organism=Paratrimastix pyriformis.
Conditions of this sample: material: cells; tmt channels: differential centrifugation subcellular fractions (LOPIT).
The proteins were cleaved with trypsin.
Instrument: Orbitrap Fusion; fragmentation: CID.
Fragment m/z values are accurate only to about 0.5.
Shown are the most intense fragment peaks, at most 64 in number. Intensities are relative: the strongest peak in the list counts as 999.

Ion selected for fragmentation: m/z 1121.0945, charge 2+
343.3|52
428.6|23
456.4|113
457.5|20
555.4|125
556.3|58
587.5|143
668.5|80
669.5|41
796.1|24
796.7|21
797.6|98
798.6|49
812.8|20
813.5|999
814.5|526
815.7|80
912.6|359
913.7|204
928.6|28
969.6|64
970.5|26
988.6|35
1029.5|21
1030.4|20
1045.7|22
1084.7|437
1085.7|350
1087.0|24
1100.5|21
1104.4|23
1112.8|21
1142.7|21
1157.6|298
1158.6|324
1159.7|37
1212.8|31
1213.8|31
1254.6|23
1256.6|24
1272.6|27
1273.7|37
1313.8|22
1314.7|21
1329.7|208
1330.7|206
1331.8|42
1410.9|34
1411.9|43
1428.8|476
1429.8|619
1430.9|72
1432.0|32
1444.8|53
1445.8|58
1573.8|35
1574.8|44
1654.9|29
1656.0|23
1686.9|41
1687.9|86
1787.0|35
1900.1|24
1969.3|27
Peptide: (tmt)-LLVLEDGN(deam)GATDPEALEVR
Probability correct: 0.99
PTMs: a TMT 6/10/11-plex tag on the N-terminus and deamidation on N8; Intensity explained: 75%; Bond coverage: 13 of 18; Protein's organism: Paratrimastix pyriformis; Measured neutral mass: 2240.174 Da; Order not shown by the fragments: P13-E14, A15-R19
Peaks accounted for:
mz,ion
813.5,y7
814.5,y7 iso1
1428.8,b12
1084.7,b8
912.6,b6
1085.7,b8 iso1
1157.6,y11
1329.7,y13
1330.7,y13 iso1
913.7,b6 iso1
587.5,y5
555.4,b3
456.4,b2
797.6,b5
668.5,b4
969.6,b7
556.3,b3 iso1
1445.8,y14 iso1
1444.8,y14
343.3,b1
798.6,b5 iso1
1411.9,b12-17
1686.9,y16
669.5,b4 iso1
1573.8,y15
1212.8,b10
1654.9,b14
928.6,y8
1272.6,y12
970.5,b7 iso1
1656.0,b14 iso1
1254.6,y12-18
1313.8,b11
1029.5,y9
1314.7,b11 iso1
1100.5,y10
457.5,b2 iso1